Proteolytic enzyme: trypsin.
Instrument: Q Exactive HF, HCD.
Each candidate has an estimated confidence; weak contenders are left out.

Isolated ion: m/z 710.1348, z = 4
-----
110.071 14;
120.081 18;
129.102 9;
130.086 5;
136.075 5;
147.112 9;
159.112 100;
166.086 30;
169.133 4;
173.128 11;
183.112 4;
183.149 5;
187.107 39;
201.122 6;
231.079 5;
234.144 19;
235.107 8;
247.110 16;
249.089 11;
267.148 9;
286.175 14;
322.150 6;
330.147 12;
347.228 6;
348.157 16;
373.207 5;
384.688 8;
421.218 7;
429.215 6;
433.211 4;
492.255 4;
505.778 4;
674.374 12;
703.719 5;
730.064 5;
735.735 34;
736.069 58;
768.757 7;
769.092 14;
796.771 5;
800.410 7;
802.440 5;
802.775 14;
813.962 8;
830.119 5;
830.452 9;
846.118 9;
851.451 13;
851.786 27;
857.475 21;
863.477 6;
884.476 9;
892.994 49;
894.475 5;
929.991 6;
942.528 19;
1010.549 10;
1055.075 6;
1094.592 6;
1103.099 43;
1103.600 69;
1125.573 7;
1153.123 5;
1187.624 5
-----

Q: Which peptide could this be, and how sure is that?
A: {"SVVM(ox)TVPSHVASGLLRPLSESAANALSK": "very strong"}

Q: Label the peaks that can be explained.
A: 110.071 immonium H; 129.102 y1-H2O; 130.086 y1-NH3; 147.112 y1; 159.112 a2; 187.107 b2; 201.122 y4-NH3^2; 231.079 int(M(ox)T-H2O); 234.144 y2; 247.110 int(VM(ox)); 249.089 int(M(ox)T); 286.175 b3; 322.150 int(PSH); 330.147 int(VM(ox)T-H2O); 347.228 y3; 348.157 int(VM(ox)T); 421.218 int(VPSH); 433.211 b4; 492.255 int(PSHVA); 674.374 y7; 735.735 y22^3; 736.069 y22^3 M+1; 768.757 y23^3; 769.092 y23^3 M+1; 802.440 y24^3; 802.775 y24^3 M+1; 813.962 y16^2; 851.451 y25^3; 851.786 y25^3 M+1; 857.475 y17^2; 884.476 y26^3; 892.994 y18^2; 942.528 y19^2; 1094.592 y22-NH3^2; 1103.099 y22^2; 1103.600 y22^2 M+1; 1187.624 y12

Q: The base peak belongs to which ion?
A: The peak at m/z 159.112 is the ion a2, which here means the first 2 residues (SV), charge 1+, minus CO.